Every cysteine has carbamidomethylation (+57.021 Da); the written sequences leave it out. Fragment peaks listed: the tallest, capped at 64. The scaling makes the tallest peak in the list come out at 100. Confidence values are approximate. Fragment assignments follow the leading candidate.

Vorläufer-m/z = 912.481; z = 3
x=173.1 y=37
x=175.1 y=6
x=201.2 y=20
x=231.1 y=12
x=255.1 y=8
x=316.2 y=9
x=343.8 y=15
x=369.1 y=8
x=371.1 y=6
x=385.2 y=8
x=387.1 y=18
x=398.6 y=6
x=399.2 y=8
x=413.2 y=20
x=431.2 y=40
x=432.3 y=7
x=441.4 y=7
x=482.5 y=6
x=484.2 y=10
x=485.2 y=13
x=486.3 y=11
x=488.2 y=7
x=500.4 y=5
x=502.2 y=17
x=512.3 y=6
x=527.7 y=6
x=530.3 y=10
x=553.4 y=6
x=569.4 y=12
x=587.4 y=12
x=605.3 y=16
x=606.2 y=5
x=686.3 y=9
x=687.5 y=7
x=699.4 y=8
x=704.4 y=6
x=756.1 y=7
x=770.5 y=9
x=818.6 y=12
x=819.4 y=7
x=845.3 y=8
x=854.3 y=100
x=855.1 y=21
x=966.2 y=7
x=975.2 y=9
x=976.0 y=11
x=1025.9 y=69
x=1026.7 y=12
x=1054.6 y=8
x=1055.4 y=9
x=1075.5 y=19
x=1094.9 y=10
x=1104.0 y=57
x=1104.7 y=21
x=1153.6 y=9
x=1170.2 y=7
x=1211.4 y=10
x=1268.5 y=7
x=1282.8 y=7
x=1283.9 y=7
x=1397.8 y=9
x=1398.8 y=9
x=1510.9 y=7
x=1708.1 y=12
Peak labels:
175.1 → y1 +R
605.3 → y5
704.4 → y6 +V
818.6 → y7 +N
1054.6 → y9 +HV
1282.8 → y11 +ID
1397.8 → y12 +D
699.4 → y12 2+
1510.9 → y13 +L
756.1 → y13 2+
854.3 → y15 2+ +PV
975.2 → y17 2+ +EL
1025.9 → y18 2+ +T
1075.5 → y19 2+ +V
1104.0 → y20 2+ +G
1153.6 → y21 2+ +V
1268.5 → y23 2+ +DD
201.2 → b2 +SL
316.2 → b3 +D
431.2 → b4 +D
530.3 → b5 +V
686.3 → b7 +GV
845.3 → y15-H2O 2+
966.2 → y17-H2O 2+
413.2 → b4-H2O
512.3 → b5-H2O
569.4 → b6-H2O
173.1 → a2
343.8 → b7 2+ or y6-H2O 2+
587.4 → b6 or y5-H2O
1094.9 → b21 2+ or y20-H2O 2+
432.3 → b4 M+1
606.2 → y5 M+1
819.4 → y7 M+1
1398.8 → y12 M+1
Candidates:
1. SLDDVGVTELPVLDIDHVNVGPYIR	almost certain
Molecular formula: C122H195N31O40; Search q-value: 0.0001; Taxon: Methylorubrum extorquens; Precursor neutral mass: 2734.421 Da; Residues the ladder does not order: S1-L2, E9-L10, P11-V12, I15-D16, H17-V18, G21-I24

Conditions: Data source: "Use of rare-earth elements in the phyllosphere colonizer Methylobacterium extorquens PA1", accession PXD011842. Sample origin: Methylorubrum extorquens PA1. Experimental condition: strain: PA1; material: bacterial cells. Enzyme: trypsin. Acquired on Orbitrap Fusion with HCD. Fragment masses are of low resolution, good to about 0.5 m/z.